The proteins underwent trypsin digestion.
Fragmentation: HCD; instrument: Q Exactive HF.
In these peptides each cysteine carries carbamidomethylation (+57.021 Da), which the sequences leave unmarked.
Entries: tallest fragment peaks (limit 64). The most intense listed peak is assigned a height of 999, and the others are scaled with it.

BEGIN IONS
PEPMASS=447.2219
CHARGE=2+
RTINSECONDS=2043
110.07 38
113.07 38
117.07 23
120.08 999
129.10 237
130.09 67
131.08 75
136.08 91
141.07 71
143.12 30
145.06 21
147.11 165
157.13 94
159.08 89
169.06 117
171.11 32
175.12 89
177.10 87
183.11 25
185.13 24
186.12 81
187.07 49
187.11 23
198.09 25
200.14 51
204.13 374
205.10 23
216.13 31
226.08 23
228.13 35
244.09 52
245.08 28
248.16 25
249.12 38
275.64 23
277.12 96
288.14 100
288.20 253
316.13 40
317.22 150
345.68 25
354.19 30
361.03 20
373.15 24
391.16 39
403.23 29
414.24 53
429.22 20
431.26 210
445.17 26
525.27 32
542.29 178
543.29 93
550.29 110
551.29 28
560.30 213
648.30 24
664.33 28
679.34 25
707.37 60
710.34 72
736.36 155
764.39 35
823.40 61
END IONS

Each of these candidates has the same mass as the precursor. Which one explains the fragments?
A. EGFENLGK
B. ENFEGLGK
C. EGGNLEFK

The answer is EGFENLGK, option A. For the b and y ions, the match counts are 10 for A, 6 for B and 6 for C.

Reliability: 99%
Explained peaks: 147.11 -> y1; 204.13 -> y2; 317.22 -> y3; 431.26 -> y4; 216.13 -> y4++; 560.30 -> y5; 707.37 -> y6; 354.19 -> y6++; 764.39 -> y7; 187.07 -> b2; 129.10 -> y1-H2O; 130.09 -> y1-NH3; 186.12 -> y2-H2O; 187.11 -> y2-NH3; 414.24 -> y4-NH3; 542.29 -> y5-H2O; 345.68 -> y6-NH3++; 169.06 -> b2-H2O; 316.13 -> b3-H2O; 445.17 -> b4-H2O; 159.08 -> a2; 143.12 -> internal-LG-CO; 171.11 -> internal-LG; 177.10 -> internal-GF-CO; 200.14 -> internal-NL-CO; 205.10 -> internal-GF; 226.08 -> internal-EN-H2O; 228.13 -> internal-NL; 244.09 -> internal-EN; 249.12 -> internal-FE-CO; 277.12 -> internal-FE; 373.15 -> internal-FEN-H2O; 391.16 -> internal-FEN; 120.08 -> imm F